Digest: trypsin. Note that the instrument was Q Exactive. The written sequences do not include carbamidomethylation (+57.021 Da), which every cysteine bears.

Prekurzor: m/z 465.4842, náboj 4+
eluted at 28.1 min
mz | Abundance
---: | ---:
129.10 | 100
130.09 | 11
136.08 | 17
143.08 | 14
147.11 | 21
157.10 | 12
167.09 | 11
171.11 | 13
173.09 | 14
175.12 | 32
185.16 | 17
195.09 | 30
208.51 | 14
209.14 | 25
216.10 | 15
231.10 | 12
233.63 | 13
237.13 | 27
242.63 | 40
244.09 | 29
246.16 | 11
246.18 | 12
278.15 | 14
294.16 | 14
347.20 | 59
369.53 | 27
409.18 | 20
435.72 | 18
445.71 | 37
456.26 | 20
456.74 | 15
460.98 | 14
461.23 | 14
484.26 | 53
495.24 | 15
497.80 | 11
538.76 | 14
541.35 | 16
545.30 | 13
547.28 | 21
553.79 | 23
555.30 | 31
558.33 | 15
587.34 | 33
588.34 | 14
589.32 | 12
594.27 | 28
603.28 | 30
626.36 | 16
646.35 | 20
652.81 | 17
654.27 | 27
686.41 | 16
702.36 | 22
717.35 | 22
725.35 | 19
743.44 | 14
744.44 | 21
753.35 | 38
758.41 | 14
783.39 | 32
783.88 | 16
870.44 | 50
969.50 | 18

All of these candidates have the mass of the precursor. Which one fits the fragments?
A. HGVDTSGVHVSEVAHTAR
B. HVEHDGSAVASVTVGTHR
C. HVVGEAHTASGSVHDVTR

Option: A; peptide: HGVDTSGVHVSEVAHTAR. Compare the matched b and y ions: 22 for A, 2 for B and 5 for C.

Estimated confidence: 99%
Peak assignments:
129.10	internal GV-CO
347.20	y3
484.26	y4
870.44	y8
242.63	y4²⁺
753.35	b8
445.71	b9²⁺
783.39	y15²⁺
175.12	y1
555.30	y5
195.09	b2
603.28	b12²⁺
594.27	b12-H2O²⁺
237.13	internal VH
369.53	y10³⁺
209.14	internal VH-CO
553.79	y10²⁺
717.35	y14-NH3²⁺
409.18	b4
725.35	a8
435.72	y8²⁺
969.50	y9
652.81	b13²⁺
495.24	b10²⁺
460.98	precursor-H2O⁴⁺
173.09	internal TA
294.16	b3
461.23	precursor-NH3⁴⁺
538.76	b11²⁺
278.15	y5²⁺
171.11	internal VA
233.63	y4-H2O²⁺
157.10	internal GV
167.09	a2
246.16	y2